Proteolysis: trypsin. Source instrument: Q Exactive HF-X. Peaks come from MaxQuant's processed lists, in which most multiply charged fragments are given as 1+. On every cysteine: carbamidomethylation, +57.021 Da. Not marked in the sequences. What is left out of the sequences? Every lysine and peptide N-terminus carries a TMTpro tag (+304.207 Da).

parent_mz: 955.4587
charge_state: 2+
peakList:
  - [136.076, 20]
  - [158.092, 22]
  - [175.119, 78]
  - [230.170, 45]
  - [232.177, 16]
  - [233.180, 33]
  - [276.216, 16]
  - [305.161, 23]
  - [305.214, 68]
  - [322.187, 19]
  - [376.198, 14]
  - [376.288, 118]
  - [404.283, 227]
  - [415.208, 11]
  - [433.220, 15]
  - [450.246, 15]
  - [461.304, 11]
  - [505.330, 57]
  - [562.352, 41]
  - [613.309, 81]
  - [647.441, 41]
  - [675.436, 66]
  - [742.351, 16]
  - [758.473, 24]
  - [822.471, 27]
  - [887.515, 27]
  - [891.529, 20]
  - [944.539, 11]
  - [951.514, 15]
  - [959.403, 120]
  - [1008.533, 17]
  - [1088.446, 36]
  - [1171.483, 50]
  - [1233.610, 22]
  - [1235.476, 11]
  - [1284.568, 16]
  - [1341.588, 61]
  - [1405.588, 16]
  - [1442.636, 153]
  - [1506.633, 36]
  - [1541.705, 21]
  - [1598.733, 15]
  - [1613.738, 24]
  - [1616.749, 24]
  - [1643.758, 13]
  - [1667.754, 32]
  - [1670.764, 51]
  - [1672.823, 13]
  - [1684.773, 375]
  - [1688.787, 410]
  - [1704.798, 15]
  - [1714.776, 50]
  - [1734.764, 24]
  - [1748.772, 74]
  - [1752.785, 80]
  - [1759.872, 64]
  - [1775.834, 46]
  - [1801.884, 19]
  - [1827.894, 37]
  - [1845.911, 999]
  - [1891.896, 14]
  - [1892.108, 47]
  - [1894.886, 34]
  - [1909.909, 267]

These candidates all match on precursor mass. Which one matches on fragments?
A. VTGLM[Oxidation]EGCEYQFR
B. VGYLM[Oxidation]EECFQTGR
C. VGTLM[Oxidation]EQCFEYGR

Best fit: A
b and y ions with a match: 17 for A, 4 for B and 11 for C.

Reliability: 0.99
Peaks accounted for: {"imm(Y)": 136.076, "y(1)-NH3": 158.092, "y(1)": 175.119, "y(2)-NH3": 305.161, "cleaved tag": 305.214, "y(2)": 322.187, "a(1)": 376.288, "b(1)": 404.283, "y(3)-NH3": 433.220, "y(3)": 450.246, "b(2)": 505.330, "b(3)": 562.352, "y(4)": 613.309, "a(4)": 647.441, "b(4)": 675.436, "y(5)": 742.351, "b(5)-CH4SO": 758.473, "b(5)": 822.471, "b(6)-CH4SO": 887.515, "b(7)-CH4SO": 944.539, "b(6)": 951.514, "y(7)": 959.403, "b(7)": 1008.533, "y(8)": 1088.446, "y(9)-CH4SO": 1171.483, "b(9)-CH4SO": 1233.610, "y(9)": 1235.476, "y(10)-CH4SO": 1284.568, "y(11)-CH4SO": 1341.588, "y(11)": 1405.588, "y(12)-CH4SO": 1442.636, "y(12)": 1506.633, "prec": 1909.909}